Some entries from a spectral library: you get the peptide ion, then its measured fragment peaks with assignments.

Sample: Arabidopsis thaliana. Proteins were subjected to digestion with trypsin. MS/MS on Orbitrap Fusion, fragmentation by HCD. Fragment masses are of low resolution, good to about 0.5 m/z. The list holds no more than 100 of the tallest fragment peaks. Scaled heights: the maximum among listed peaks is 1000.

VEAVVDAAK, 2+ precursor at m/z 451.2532
201.08; 1000 [a(2)] / 202.00; 329 / 202.94; 29 / 204.08; 38 / 212.17; 49
215.18; 62 / 216.28; 36 / 218.10; 138 [y(2)] / 219.06; 125 / 220.11; 31
229.07; 542 [b(2)] / 230.14; 281 / 243.16; 27 / 254.08; 36 / 258.12; 47
270.04; 33 / 282.09; 51 / 283.24; 28 / 284.20; 31 / 286.14; 107
287.16; 32 / 289.19; 200 [y(3)] / 290.25; 136 / 294.09; 29 / 300.18; 162 [b(3)]
301.12; 195 / 301.98; 63 / 314.29; 78 / 315.19; 49 / 319.23; 53
329.32; 50 / 330.22; 31 / 357.18; 136 / 358.20; 85 / 372.14; 29
375.13; 53 / 381.12; 57 / 383.19; 27 / 385.11; 91 / 386.09; 104
387.18; 43 / 388.25; 62 / 398.13; 24 / 400.40; 28 / 404.21; 278 [y(4)]
405.30; 168 / 406.30; 48 / 411.74; 42 / 414.26; 26 / 418.08; 32
428.23; 61 / 429.11; 137 / 430.22; 26 / 441.31; 35 / 443.33; 27
456.27; 80 / 457.16; 93 / 459.06; 25 / 474.31; 26 / 486.25; 27 [y(5)-NH3]
487.33; 33 / 497.22; 31 / 503.36; 219 [y(5)] / 504.27; 274 / 505.27; 55
515.33; 45 / 518.23; 29 / 526.12; 29 / 527.14; 34 / 529.31; 153
533.21; 33 / 546.48; 42 / 553.44; 35 / 557.28; 80 / 558.24; 34
561.12; 39 / 568.37; 30 / 585.48; 30 / 602.29; 97 [y(6)] / 603.33; 224
604.08; 28 / 604.53; 28 / 639.30; 38 / 644.43; 35 / 645.40; 25
648.41; 47 / 656.41; 41 / 657.24; 47 / 657.94; 32 / 673.39; 238 [y(7)]
674.40; 941 / 675.51; 291 / 676.80; 44 / 686.51; 29 / 690.46; 26
785.33; 86 / 786.27; 45 / 803.42; 392 / 804.38; 198 / 805.36; 87
Confidence: 99%

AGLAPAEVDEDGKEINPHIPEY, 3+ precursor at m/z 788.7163
207.12; 47 / 227.08; 371 / 228.09; 41 / 229.02; 36 / 235.07; 115
240.07; 43 / 242.12; 875 [b(3)] / 243.03; 182 / 251.16; 42 / 261.19; 53
268.09; 76 / 270.07; 70 / 285.20; 218 [a(4)] / 286.18; 58 / 293.07; 74
298.14; 244 / 311.17; 57 [y(2)] / 313.28; 226 [b(4)] / 348.25; 75 / 349.22; 35
369.14; 77 / 390.27; 46 / 397.16; 70 / 408.22; 1000 [y(3)] / 409.19; 250 [y(3) 13C]
410.19; 67 / 462.26; 51 / 502.02; 45 / 512.28; 93 / 521.36; 112 [y(4)]
575.30; 46 / 581.83; 36 / 592.20; 36 / 624.44; 52 / 641.17; 71
644.53; 36 / 649.08; 45 [y(11)²⁺] / 668.27; 54 / 675.05; 38 / 682.04; 36
684.96; 266 [y(18)³⁺] / 695.68; 79 / 696.46; 37 / 703.61; 36 / 704.53; 42
709.30; 35 [b(8)] / 710.59; 42 / 718.39; 49 / 739.19; 53 / 752.28; 134
752.85; 190 / 753.58; 49 / 755.34; 107 [y(6)] / 756.33; 163 / 757.36; 83
758.43; 68 / 766.31; 216 / 766.87; 264 / 767.59; 111 / 774.45; 71
776.36; 54 / 801.24; 35 / 802.35; 63 / 805.36; 34 / 809.25; 251
809.99; 43 / 814.46; 66 / 815.15; 47 / 823.31; 723 / 828.38; 43 [y(14)²⁺]
858.60; 176 / 859.39; 113 / 869.52; 63 / 889.47; 94 / 890.60; 39
936.27; 96 / 941.40; 50 / 942.58; 73 [y(16)²⁺] / 943.46; 67 / 978.19; 87 [y(17)²⁺]
979.19; 50 / 1004.49; 36 / 1017.74; 49 / 1026.50; 247 [y(18)²⁺] / 1027.44; 474 [b(20)²⁺]
1052.45; 38 / 1062.51; 84 / 1070.44; 72 / 1133.50; 35 / 1135.52; 44
1183.51; 39 / 1200.70; 41 / 1201.71; 51 / 1248.50; 74 / 1249.60; 70
1296.57; 39 [y(11)] / 1297.57; 75 / 1298.53; 94 / 1299.65; 39 / 1347.68; 49
Confidence: 99%

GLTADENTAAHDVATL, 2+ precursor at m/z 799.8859
209.10; 172 / 215.14; 278 [y(2)-H2O] / 226.16; 238 / 233.15; 1000 [y(2)] / 234.08; 185
244.95; 198 / 253.12; 136 / 254.12; 789 [b(3)-H2O] / 255.07; 215 / 272.19; 616 [b(3)]
286.19; 286 [y(3)-H2O] / 288.12; 316 / 297.12; 282 / 299.11; 248 / 325.24; 465 [b(4)-H2O]
327.12; 188 / 383.12; 144 / 395.31; 208 / 419.48; 174 / 423.11; 306
440.20; 148 [b(5)-H2O] / 441.33; 165 / 470.11; 154 / 489.55; 136 / 494.22; 317
495.28; 175 / 496.19; 227 / 513.68; 183 / 524.14; 202 / 541.13; 141
551.27; 133 / 563.05; 187 / 567.39; 161 / 569.27; 226 [b(6)-H2O] / 580.69; 153
581.46; 141 / 589.98; 378 / 595.23; 161 / 603.44; 135 / 610.28; 210
611.90; 181 / 614.32; 145 / 624.26; 135 / 632.03; 227 / 634.61; 192
639.38; 286 / 640.08; 150 / 655.32; 282 [y(6)] / 656.28; 150 [y(6) 13C] / 661.02; 237
662.15; 149 / 663.44; 149 / 666.24; 234 / 683.55; 135 / 698.33; 142
711.35; 162 / 726.36; 217 [y(7)] / 739.35; 249 / 753.31; 136 / 755.66; 137
766.33; 134 / 780.33; 136 / 782.40; 147 / 791.89; 228 / 793.32; 163
854.35; 263 / 855.40; 208 / 856.24; 135 / 881.41; 162 / 898.52; 177 [y(9)]
899.39; 150 / 925.46; 306 / 926.44; 222 / 953.51; 181 / 1012.45; 181 [y(10)]
1024.47; 360 / 1025.42; 235 / 1026.37; 321 / 1095.58; 247 / 1097.48; 203
1107.37; 140 / 1108.52; 153 / 1126.48; 172 / 1141.65; 159 [y(11)] / 1142.46; 138 [y(11) 13C]
1178.55; 163 [b(12)-H2O] / 1179.48; 195 [b(12)-NH3] / 1196.54; 589 [b(12)] / 1197.45; 369 [b(12) 13C] / 1239.51; 151 [y(12)-NH3]
1256.64; 291 [y(12)] / 1257.58; 343 / 1258.60; 154 / 1267.60; 180 / 1295.55; 312 [b(13)]
1296.61; 301 [b(13) 13C] / 1328.54; 192 / 1349.70; 141 / 1366.60; 265 [b(14)] / 1367.67; 407
Confidence: 99%

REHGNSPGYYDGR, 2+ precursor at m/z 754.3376
215.13; 55 [y(2)-NH3] / 232.13; 994 [y(2)] / 233.17; 77 / 259.25; 31 / 269.07; 44 [b(2)-NH3]
270.30; 38 / 286.11; 108 [b(2)] / 330.35; 37 / 418.39; 48 / 420.09; 41
423.13; 74 [b(3)] / 427.20; 43 / 452.25; 27 [a(4)] / 459.29; 32 / 462.01; 46
495.36; 78 / 500.71; 69 / 522.22; 31 / 528.66; 32 / 556.21; 90
558.25; 28 / 560.56; 44 / 563.17; 29 / 576.36; 30 [b(5)-H2O] / 577.61; 32
594.19; 46 [b(5)] / 603.07; 46 / 604.02; 56 / 613.99; 41 / 617.38; 27
619.67; 29 / 635.25; 32 / 639.15; 34 / 642.49; 37 / 651.16; 27
654.33; 40 / 655.40; 98 [y(5)-H2O] / 656.25; 44 / 663.28; 39 [b(6)-H2O] / 664.22; 52 [b(6)-NH3]
676.24; 55 / 681.40; 93 [b(6)] / 682.31; 41 [b(6) 13C] / 689.28; 36 / 691.20; 229
709.51; 27 / 710.36; 53 / 712.04; 53 / 715.82; 37 / 716.36; 67
724.39; 34 / 724.83; 156 / 725.36; 27 / 726.43; 302 / 726.98; 31
727.37; 87 / 729.10; 29 / 733.80; 69 / 735.44; 75 / 737.27; 116
738.68; 54 / 739.30; 58 / 739.87; 52 / 745.24; 176 / 745.76; 561 [precursor-H2O²⁺]
746.49; 1000 / 747.81; 94 / 756.75; 189 / 757.53; 185 / 767.32; 46
812.26; 29 / 815.90; 28 / 827.45; 81 [y(7)] / 828.23; 60 / 844.17; 71
897.70; 35 / 915.17; 33 / 922.50; 31 / 953.47; 29 / 974.46; 29
998.40; 59 [b(9)] / 1077.91; 28 / 1118.14; 40 / 1133.34; 35 / 1161.41; 32 [b(10)]
1204.39; 34 / 1222.54; 126 [y(11)] / 1223.51; 67 [y(11) 13C] / 1259.53; 70 [b(11)-NH3] / 1260.64; 52 [b(11)-NH3 13C]
1261.64; 58 / 1276.44; 587 [b(11)] / 1277.41; 384 [b(11) 13C] / 1278.49; 130 / 1279.37; 38
1299.87; 29 / 1333.50; 45 / 1334.57; 27 / 1351.44; 70 / 1352.43; 136
Confidence: 99%

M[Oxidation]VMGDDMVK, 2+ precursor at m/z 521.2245
201.06; 551 / 203.04; 195 / 204.11; 110 / 212.13; 379 / 215.06; 133
219.11; 1000 [a(2)] / 220.09; 123 / 228.13; 124 [y(2)-H2O] / 229.22; 101 / 230.16; 128
233.08; 118 / 240.10; 102 / 247.12; 231 [b(2)] / 248.08; 331 / 258.19; 108
297.23; 138 / 325.26; 347 / 326.25; 145 / 368.18; 106 / 376.20; 162
377.33; 163 [y(3)] / 378.24; 129 / 386.32; 155 / 388.54; 143 / 390.22; 105
414.72; 323 / 419.05; 157 / 423.92; 160 / 452.75; 180 / 454.21; 148
472.34; 102 / 473.26; 300 / 474.15; 160 / 485.30; 141 / 486.05; 113
489.02; 254 / 489.69; 146 / 492.23; 140 [y(4)] / 493.19; 165 / 494.00; 112
504.38; 115 / 507.43; 171 / 512.85; 142 / 528.14; 108 / 533.81; 116
534.54; 145 / 543.16; 104 / 550.19; 148 [b(5)] / 551.16; 103 / 552.50; 134
558.28; 109 / 573.49; 166 / 577.23; 105 / 582.28; 323 / 583.07; 419
583.91; 141 / 593.39; 311 / 601.35; 111 / 602.34; 149 / 603.16; 114
607.55; 256 / 611.33; 142 / 621.30; 119 / 629.31; 159 / 634.15; 170
643.49; 169 / 646.32; 102 [y(6)-H2O] / 649.05; 120 / 664.30; 480 [y(6)] / 665.20; 172
710.40; 263 / 711.32; 127 / 731.36; 148 / 732.27; 121 / 758.45; 138
779.30; 114 / 788.40; 120 / 795.33; 856 [y(7)] / 796.43; 570 [y(7) 13C] / 800.33; 289
801.42; 144 / 812.38; 109 / 813.36; 286 / 828.43; 346 / 829.29; 164
830.46; 121 / 854.35; 134 / 855.37; 248 / 856.37; 158 / 887.36; 146
889.45; 126 / 894.65; 182 / 899.43; 170 / 900.42; 141 / 904.42; 291
927.58; 132 / 928.68; 220 / 941.33; 113 / 1013.54; 239 / 1014.72; 141
Confidence: 99%